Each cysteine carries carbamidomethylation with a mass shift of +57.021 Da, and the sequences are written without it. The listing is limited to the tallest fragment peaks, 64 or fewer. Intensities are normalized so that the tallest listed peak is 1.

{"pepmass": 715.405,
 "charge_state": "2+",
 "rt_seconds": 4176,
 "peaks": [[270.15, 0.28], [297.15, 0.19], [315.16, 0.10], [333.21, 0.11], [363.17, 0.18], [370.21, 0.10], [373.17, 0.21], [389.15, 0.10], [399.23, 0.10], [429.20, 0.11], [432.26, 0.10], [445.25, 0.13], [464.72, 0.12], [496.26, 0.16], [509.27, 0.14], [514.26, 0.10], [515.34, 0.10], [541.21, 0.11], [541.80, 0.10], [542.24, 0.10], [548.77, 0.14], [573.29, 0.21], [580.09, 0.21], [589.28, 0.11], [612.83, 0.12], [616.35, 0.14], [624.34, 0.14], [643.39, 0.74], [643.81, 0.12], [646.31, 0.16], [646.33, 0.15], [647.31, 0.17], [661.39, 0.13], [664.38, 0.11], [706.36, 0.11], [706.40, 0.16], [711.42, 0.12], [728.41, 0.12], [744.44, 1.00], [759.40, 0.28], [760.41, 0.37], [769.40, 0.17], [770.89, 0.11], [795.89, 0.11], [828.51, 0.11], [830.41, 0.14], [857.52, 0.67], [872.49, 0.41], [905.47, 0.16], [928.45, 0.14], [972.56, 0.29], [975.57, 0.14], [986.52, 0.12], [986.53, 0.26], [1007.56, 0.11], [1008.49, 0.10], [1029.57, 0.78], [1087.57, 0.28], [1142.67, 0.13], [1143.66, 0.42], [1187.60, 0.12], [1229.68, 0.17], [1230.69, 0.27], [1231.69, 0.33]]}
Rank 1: TVSLGDLTGANLVR(+14.02)
Probability: 85%
Runners-up: something else (15%)
Modified residues: methylation on R14
Calculated mass: 1428.7936 Da
Backbone bonds with an ion: 8 of 13
Neutral mass: 1428.795 Da
Residues the ladder does not order: T1-V2, G9-A10, N11-R14
Interpreted peaks:
270.15 b3-H2O
373.17 SLGD internal
399.23 LGDL internal
515.34 y4
573.29 b6
643.39 y6
706.40 parent-H2O²⁺
744.44 y7
769.40 b8-H2O
857.52 y8
972.56 y9
1029.57 y10
1142.67 y11
1229.68 y12

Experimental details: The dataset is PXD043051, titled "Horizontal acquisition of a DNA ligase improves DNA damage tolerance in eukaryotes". The sample is from Adineta vaga. Sample details: material: whole animal soluble protein extract. Peptides were produced with trypsin as the protease. For these measurements the instrument was timsTOF Pro.